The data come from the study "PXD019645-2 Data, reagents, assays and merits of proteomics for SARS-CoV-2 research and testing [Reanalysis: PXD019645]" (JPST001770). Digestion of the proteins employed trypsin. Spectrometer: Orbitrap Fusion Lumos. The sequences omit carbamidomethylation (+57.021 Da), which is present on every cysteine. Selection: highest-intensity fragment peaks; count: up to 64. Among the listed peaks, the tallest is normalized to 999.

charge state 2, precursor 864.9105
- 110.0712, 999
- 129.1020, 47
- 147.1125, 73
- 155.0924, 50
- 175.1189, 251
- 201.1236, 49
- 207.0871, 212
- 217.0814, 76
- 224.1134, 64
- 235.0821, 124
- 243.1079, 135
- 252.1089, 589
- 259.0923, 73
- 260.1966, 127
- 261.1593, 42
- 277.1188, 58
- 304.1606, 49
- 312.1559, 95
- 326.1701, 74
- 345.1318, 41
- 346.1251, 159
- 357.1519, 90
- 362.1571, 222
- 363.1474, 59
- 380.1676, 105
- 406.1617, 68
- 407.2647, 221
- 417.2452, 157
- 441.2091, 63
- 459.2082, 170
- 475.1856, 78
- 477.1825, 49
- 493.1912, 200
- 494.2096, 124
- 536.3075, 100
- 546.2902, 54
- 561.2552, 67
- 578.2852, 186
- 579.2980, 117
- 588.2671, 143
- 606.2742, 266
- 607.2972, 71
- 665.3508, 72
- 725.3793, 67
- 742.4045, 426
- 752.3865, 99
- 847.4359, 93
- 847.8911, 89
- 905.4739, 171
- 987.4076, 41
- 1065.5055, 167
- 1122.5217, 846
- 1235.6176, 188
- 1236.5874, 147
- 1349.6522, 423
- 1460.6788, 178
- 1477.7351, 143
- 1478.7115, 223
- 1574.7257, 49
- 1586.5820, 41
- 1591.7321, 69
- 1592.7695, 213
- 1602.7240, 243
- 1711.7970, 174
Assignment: HNQNLGCYPVELER (99%)
Mods: only the fixed ones; Mass error: +0.9 ppm; Explained intensity: 59%; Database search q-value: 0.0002; Measured neutral mass: 1727.806 Da; Residues the ladder does not order: P9-V10
Annotated peaks:
110.07 → imm H
1122.52 → y9
252.11 → b2
742.40 → y6
1349.65 → y11
175.12 → y1
362.16 → b3-H2O
1235.62 → y10
1460.68 → y12-NH3
905.47 → y7
1065.51 → y8
417.25 → y3
243.11 → NQ internal
494.21 → b4
235.08 → b2-NH3
579.30 → a5
380.17 → b3
357.15 → NQN internal
326.17 → PVE internal
607.30 → b5
1591.73 → y13
725.38 → y6-NH3
224.11 → a2
363.15 → b3-NH3
546.29 → y4
1574.73 → y13-NH3
304.16 → y2
477.18 → b4-NH3
987.41 → b8